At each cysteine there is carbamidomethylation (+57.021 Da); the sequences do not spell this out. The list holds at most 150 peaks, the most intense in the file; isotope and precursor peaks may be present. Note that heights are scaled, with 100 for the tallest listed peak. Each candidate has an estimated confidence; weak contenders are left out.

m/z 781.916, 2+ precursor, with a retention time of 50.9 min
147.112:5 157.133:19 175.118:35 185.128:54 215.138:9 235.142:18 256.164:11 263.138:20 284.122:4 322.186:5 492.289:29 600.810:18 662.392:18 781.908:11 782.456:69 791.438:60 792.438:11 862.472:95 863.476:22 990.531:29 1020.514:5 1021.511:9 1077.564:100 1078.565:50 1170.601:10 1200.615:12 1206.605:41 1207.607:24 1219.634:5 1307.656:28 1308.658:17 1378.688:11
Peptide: IAATESQAEGIGLFR, secure, 99%
Calculated mass: 1561.8100 Da; Backbone bonds with an ion: 11 of 14; Precursor neutral mass: 1561.817 Da
Explained peaks: y1 +R 175.118, y2 +F 322.186, y4 +GL 492.289, y6 +GI 662.392, y7 +E 791.438, y8 +A 862.472, y9 +Q 990.531, y10 +S 1077.564, y11 +E 1206.605, y12 +T 1307.656, y13 +A 1378.688, b2 +IA 185.128, b3 +A 256.164, a2 157.133, parent 2+ 781.908, y7 M+1 792.438, y8 M+1 863.476, y10 M+1 1078.565, y11 M+1 1207.607, y12 M+1 1308.658

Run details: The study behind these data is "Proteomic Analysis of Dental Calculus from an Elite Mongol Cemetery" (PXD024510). Experimental condition: organism: Homo sapiens; material: dental calculus (archaeological); extract: SP3 protein extraction, trypsin digest. For digestion, trypsin was used. The mass spectrometer was Q Exactive.